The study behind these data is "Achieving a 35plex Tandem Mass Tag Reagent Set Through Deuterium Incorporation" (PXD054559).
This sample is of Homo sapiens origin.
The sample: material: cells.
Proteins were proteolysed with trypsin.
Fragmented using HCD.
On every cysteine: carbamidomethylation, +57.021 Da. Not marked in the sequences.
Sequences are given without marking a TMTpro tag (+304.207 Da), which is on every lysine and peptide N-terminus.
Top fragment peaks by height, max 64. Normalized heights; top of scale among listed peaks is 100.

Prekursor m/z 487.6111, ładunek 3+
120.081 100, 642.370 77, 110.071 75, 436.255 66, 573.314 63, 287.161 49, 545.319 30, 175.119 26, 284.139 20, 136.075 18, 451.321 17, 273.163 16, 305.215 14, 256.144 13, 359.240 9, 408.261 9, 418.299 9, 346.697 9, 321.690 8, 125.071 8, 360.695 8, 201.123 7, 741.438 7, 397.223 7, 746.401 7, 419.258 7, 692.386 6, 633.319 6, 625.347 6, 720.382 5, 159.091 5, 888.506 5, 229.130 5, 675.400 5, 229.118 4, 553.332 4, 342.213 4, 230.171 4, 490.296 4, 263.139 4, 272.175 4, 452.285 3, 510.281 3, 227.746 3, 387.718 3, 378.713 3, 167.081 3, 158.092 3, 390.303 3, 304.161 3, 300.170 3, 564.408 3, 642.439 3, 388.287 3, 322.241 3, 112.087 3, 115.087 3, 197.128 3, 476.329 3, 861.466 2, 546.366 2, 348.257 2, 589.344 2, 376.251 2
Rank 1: MHFVPWLAR
Chance of being right: 99%
Modified residues: only the fixed ones
Formula: C64[13C]7H106N16[15N]2O13S
Calculated mass: 1459.8083 Da
Matched intensity: 80%
Bonds covered: 7 of 8
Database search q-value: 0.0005
Protein: Large ribosomal subunit protein mL37 (MRPL37, Q9BZE1)
Residues: 64-72
Protein's organism: Homo sapiens
Precursor neutral mass: 1459.811 Da
Fragment ions:
110.071: immonium H
112.087: immonium R-NH3
120.081: immonium F
158.092: y1-NH3
159.091: immonium W
175.119: y1
197.128: internal-VP
229.130: y2-NH3
256.144: internal-PW-CO
272.175: internal-WL-CO
273.163: y4(2+)
284.139: internal-PW
287.161: b2(2+)
300.170: internal-WL
305.215: intact tag
321.690: y5(2+)
342.213: y3-NH3
359.240: y3
360.695: b3(2+)
397.223: internal-PWL
408.261: a1
436.255: b1
545.319: y4
573.314: b2
625.347: y5-NH3
642.370: y5
692.386: a3
720.382: b3
741.438: y6
888.506: y7